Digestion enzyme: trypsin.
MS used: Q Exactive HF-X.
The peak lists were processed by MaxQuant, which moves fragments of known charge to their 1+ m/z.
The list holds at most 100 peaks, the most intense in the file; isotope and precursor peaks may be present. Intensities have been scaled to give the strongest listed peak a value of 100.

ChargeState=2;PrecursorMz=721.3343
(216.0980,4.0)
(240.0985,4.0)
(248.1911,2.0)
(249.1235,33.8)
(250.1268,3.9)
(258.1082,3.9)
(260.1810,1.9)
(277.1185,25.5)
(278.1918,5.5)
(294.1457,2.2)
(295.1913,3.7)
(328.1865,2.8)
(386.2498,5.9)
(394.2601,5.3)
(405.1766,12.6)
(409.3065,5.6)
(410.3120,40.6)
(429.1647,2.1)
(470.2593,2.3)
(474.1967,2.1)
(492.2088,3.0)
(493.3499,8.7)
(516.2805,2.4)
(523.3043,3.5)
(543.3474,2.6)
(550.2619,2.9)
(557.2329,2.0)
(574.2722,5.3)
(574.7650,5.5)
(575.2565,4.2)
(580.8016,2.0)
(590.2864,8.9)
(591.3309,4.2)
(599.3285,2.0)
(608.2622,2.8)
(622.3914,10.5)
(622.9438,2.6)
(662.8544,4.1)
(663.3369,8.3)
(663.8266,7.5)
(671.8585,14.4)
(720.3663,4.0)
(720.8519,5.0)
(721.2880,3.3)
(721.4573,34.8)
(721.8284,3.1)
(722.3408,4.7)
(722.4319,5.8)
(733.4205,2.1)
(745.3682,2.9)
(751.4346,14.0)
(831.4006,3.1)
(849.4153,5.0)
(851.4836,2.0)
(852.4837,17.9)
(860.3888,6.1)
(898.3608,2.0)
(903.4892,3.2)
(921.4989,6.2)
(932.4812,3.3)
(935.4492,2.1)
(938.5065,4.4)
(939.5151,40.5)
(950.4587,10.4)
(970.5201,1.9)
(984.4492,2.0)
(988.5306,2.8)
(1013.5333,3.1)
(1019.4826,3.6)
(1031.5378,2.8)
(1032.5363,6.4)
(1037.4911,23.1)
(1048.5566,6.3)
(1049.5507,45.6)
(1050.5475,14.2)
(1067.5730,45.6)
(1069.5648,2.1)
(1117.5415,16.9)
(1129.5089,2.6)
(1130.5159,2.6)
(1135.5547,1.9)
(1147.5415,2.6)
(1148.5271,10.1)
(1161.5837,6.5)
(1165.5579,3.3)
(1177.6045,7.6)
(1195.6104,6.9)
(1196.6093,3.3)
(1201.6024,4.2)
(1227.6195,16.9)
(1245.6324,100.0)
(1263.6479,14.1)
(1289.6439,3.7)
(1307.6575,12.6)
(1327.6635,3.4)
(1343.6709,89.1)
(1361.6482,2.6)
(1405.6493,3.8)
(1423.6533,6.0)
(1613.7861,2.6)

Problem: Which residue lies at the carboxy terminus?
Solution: K, lysine.

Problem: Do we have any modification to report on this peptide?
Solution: Yes. Modification(s): phosphorylation on T8, a heavy SILAC label on R10 and a SILAC label on K11.

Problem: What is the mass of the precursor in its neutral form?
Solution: By the relation M = (m/z − 1.00728) × 2, M is 1440.654 Da.

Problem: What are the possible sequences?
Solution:
* FEQSTEET(ph)PR(+6)K(+4)	99%

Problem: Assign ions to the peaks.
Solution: y3+ = 410.3120, y4+ = 591.3309, y6+ = 849.4153, y7+ = 950.4587, y8+ = 1037.4911, y9+ = 1165.5579, b2+ = 277.1185, b3+ = 405.1766, b4+ = 492.2088, y4-H3PO4+ = 493.3499, y5-H3PO4+ = 622.3914, y6-H3PO4+ = 751.4346, y6-H2O+ = 831.4006, y7-H3PO4+ = 852.4837, y8-H3PO4+ = 939.5151, y8-H2O+ = 1019.4826, y8-H3PO4++ = 470.2593, y9-H3PO4+ = 1067.5730, y9-H2O+ = 1147.5415, y9-NH3+ = 1148.5271, y9-H2O++ = 574.2722, y9-NH3++ = 574.7650, b4-H2O+ = 474.1967, a2+ = 249.1235, a2+ isotope = 250.1268